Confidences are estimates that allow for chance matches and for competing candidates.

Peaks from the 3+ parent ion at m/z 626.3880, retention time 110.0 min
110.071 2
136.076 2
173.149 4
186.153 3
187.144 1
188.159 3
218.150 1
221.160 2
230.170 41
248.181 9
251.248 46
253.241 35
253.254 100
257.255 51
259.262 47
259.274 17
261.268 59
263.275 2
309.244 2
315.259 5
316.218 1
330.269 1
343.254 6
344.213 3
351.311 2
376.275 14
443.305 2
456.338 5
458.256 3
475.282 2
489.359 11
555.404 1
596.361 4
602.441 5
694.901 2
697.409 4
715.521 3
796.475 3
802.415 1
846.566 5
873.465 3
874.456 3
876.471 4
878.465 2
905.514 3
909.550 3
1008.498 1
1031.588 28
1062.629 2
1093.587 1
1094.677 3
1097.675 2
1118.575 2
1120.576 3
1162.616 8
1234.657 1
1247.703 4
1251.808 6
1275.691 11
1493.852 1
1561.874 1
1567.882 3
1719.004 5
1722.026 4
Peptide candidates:
* (tmt)-NNK(tmt)TDMLILK(tmt) | firm, 99%
Modifications: a TMT 6/10/11-plex tag on the N-terminus, a TMT 6/10/11-plex tag on K3 and a TMT 6/10/11-plex tag on K10
Calculated monoisotopic mass: 1876.1424 Da
Mass error: -0.1 ppm
Intensity explained: 21%
From protein: 26S proteasome regulatory subunit N2 (MGAL_10B036886, A0A8B6FQD5)
Protein's organism: Mytilus galloprovincialis
Neutral mass: 1876.142 Da
Fragment annotation:
230.17 tag ion
316.22 a1
344.21 b1
376.28 y1
458.26 b2
489.36 y2
602.44 y3
694.90 b8++
715.52 y4
846.57 y5
1031.59 b5
1062.63 y7
1162.62 b6

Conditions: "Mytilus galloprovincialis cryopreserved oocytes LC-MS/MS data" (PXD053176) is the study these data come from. The sample comes from Mytilus galloprovincialis. Sample details: material: oocytes; multiplexed conditions: seawater control, DMSO 1.5 M, ethylene glycol 1.5 M, each cryoprotectant with flash freezing or monitored slow freezing; fraction: 7. The protease used was trypsin. Mass spectrometer: LTQ Orbitrap Elite.